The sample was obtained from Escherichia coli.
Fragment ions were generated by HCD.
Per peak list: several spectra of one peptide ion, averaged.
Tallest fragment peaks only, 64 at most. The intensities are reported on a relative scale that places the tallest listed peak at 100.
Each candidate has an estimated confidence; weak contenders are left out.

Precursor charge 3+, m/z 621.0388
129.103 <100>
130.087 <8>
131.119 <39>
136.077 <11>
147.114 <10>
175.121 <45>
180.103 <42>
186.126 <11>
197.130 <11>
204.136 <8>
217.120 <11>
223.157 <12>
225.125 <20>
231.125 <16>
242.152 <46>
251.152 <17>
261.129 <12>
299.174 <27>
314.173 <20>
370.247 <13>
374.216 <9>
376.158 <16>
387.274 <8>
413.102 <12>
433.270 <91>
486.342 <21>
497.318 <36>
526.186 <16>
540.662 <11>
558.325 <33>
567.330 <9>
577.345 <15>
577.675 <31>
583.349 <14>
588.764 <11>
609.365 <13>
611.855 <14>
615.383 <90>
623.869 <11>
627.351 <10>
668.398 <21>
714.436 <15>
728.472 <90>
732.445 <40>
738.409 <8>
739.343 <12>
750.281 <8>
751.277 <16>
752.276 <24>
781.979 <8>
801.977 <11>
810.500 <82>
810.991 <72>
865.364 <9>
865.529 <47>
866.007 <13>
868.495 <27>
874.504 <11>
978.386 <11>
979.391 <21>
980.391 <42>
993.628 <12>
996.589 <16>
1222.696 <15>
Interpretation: LQGVKINDKHIEVIVR (99%)
PTMs: none | Molecular formula: C83H145N25O23 | Share of listed intensity explained: 62% | Organism: Escherichia coli | Order not fixed by the main ion series: N7-D8, I14-V15
Peak assignments: y1 175.121, y3 387.274, y4 486.342, y5 615.383, y6 728.472, y7 865.529, y7^2 433.270, y8 993.628, y8^2 497.318, y10 1222.696, y10^2 611.855, y11^2 668.398, y12^2 732.445, y13^2 781.979, y14^2 810.500, y14^3 540.662, y15^3 583.349, b2 242.152, b3 299.174, b8 868.495, b9 996.589, b10^2 567.330, b11^2 623.869, y3-NH3 370.247, y14-NH3^2 801.977, y15-NH3^2 866.007, b2-NH3 225.125, b10-H2O^2 558.325, internal HI-CO 223.157, internal HI 251.152, y14^2 M+1 810.991